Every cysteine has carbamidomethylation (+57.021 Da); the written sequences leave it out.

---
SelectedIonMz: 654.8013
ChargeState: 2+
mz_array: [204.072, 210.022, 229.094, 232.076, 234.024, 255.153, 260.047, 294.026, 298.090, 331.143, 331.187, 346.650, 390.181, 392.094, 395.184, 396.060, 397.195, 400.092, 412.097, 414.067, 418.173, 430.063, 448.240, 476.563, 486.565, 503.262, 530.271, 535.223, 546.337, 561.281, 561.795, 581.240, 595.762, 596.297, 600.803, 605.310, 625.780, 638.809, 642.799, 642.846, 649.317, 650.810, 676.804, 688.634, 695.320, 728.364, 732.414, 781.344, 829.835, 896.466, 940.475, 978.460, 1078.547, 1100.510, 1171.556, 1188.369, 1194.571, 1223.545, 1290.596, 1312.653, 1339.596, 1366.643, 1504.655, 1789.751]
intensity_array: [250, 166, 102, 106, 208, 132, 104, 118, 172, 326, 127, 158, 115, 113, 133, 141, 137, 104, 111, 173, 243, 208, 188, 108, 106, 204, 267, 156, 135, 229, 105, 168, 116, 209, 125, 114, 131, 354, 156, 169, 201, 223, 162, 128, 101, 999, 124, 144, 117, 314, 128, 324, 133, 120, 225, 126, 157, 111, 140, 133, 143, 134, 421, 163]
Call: CAVSYPGNPTSR
Conf.: 0.90
Lower-ranked matches: none found
Precursor error: -3.7 ppm
Bonds covered: 4 of 11
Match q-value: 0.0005
Protein match: Phosphatidate phosphatase APP1 (APP1, P53933)
Taxon: Saccharomyces cerevisiae
Precursor neutral mass: 1307.588 Da
Matched peaks: y7 728.364 | y9 +SY 978.460 | b2 +CA 232.076 | b3 +V 331.143 | b4 +S 418.173 | b5 +Y 581.240 | a4 390.181

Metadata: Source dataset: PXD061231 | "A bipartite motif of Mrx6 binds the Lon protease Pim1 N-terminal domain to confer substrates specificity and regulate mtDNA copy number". The biological source of the sample is Saccharomyces cerevisiae. Digestion protease: trypsin. Acquisition instrument: impact II. Fragment m/z values are singly charged equivalents where a charge could be assigned, and as recorded otherwise.